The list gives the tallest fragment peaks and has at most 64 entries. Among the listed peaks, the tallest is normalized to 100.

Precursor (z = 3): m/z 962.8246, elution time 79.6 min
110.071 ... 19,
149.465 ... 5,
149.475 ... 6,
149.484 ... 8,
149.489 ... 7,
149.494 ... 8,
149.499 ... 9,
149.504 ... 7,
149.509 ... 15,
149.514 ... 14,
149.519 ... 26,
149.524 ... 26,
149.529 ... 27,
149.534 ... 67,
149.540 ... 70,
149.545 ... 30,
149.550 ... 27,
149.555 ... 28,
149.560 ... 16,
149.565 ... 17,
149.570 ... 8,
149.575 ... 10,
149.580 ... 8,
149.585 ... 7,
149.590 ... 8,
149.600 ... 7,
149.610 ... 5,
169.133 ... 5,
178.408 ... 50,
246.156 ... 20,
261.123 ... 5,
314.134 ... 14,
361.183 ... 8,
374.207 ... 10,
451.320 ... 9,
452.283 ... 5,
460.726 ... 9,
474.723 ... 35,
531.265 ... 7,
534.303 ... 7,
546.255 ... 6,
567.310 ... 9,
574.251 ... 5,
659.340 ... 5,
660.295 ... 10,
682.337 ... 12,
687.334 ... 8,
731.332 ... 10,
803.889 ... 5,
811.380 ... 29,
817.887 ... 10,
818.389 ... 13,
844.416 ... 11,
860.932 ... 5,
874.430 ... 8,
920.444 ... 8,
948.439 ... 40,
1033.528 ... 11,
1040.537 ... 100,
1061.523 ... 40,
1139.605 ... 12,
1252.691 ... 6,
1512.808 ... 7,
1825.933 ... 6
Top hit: (tmtpro)-FN(deam)DEHIPESPYLVPVIAPSDDAR - 99%
PTMs: a TMTpro tag on the N-terminus and deamidation on N2
Elemental formula: C124[13C]7H197N29[15N]2O42
Monoisotopic mass: 2885.4408 Da
Precursor error: +3.9 ppm
Explained intensity: 45%
Cleavages seen: 15 of 22
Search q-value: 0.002
From protein: Filamin-B (FLNB, O75369)
Protein's organism: Homo sapiens
Neutral mass: 2885.452 Da
Residues the ladder does not order: P7-S9, P10-Y11, P14-V15, P18-D20, A22-R23
What each peak is: 246.156 = y2 +AR, 361.183 = y3 +D, 660.295 = y6 +PSD, 731.332 = y7 +A, 844.416 = y8 +I, 1040.537 = y10 +PV, 1139.605 = y11 +V, 1252.691 = y12 +L, 1512.808 = y14 +PY, 1825.933 = y17 +PES, 452.283 = b1 +(tmtpro)-F, 567.310 = b2 +N(deam), 682.337 = b3 +D, 811.380 = b4 +E, 948.439 = b5 +H, 474.723 = b5^2+, 1061.523 = b6 +I, 531.265 = b6^2+, 817.887 = b11^2+, 874.430 = b12^2+ +L, 920.444 = a5, 1033.528 = a6, 314.134 = int. PES, 374.207 = int. PYL, 574.251 = int. PESPY, 687.334 = int. PESPYL, 110.071 = imm(H), 818.389 = b11^2+ iso1

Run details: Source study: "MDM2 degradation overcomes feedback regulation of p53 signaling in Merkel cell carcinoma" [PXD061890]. The sample under study is from Homo sapiens. Protease for the digest: trypsin. Instrument = Orbitrap Fusion Lumos; fragmentation = HCD.